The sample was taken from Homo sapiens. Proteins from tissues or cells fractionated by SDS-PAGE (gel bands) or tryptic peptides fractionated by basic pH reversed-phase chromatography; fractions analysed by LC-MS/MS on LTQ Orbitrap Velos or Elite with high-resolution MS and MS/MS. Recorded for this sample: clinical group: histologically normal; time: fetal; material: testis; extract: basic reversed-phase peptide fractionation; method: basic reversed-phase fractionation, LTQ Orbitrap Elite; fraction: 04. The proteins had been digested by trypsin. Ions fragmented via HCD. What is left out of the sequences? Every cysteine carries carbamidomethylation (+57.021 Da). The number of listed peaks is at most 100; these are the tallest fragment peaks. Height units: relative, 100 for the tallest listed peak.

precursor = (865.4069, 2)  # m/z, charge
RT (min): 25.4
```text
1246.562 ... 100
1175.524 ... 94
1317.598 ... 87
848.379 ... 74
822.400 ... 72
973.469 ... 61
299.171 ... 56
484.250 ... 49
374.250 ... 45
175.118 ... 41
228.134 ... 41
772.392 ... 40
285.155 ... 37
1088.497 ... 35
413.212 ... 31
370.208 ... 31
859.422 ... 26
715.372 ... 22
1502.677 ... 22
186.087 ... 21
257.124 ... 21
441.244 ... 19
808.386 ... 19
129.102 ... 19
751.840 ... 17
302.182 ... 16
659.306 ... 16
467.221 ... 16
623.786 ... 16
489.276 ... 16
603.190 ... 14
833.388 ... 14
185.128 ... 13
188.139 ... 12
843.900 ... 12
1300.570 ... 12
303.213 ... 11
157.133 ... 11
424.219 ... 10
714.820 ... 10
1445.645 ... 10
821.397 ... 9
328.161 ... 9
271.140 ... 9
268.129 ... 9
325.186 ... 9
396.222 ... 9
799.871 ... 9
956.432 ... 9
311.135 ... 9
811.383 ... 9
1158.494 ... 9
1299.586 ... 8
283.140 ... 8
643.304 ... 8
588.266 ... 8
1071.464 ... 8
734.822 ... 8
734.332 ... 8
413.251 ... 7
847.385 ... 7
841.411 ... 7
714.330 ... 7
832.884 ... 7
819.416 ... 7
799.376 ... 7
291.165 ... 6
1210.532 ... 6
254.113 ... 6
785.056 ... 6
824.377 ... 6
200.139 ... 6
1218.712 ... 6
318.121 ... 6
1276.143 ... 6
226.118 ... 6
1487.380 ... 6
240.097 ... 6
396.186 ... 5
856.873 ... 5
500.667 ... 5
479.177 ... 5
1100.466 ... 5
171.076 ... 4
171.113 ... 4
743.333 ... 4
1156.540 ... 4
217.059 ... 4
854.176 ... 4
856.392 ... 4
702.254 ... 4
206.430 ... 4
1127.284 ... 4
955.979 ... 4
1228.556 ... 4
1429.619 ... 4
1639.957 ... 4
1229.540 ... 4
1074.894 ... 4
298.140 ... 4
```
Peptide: [Carbamyl]-ALGQAASDNSGPEDAKR
Certainty: 0.99
Theoretical neutral mass: 1728.8027 Da
Error: -2.0 ppm
Matched intensity: 68%
Bond coverage: 15 of 16
Precursor neutral mass: 1728.799 Da
Residues whose order the peaks leave open: P12-E13
Labelled peaks: internal LG 171.113, y1 175.118, internal GQ 186.087, a2 200.139, b2 228.134, internal GQA 257.124, internal QAA 271.140, b3 285.155, internal LGQ 299.171, y2 303.213, internal GQAA 328.161, internal LGQA 370.208, y3 374.250, b4-NH3 396.186, b4 413.212, b5-NH3 467.221, b5 484.250, y4 489.276, y11(2+) 588.266, y12(2+) 623.786, y13(2+) 659.306, y14-H2O(2+) 714.330, y14-NH3(2+) 714.820, y6 715.372, y15-NH3(2+) 743.333, y15(2+) 751.840, y7 772.392, y16-H2O(2+) 799.376, y16-NH3(2+) 799.871, y16(2+) 808.386, y8-H2O 841.411, y8 859.422, y9-NH3 956.432, y9 973.469, y10-NH3 1071.464, y10 1088.497, y11-NH3 1158.494, y11 1175.524, y12-H2O 1228.556, y12-NH3 1229.540, y12 1246.562, y13-H2O 1299.586, y13-NH3 1300.570, y13 1317.598, y14 1445.645, y15 1502.677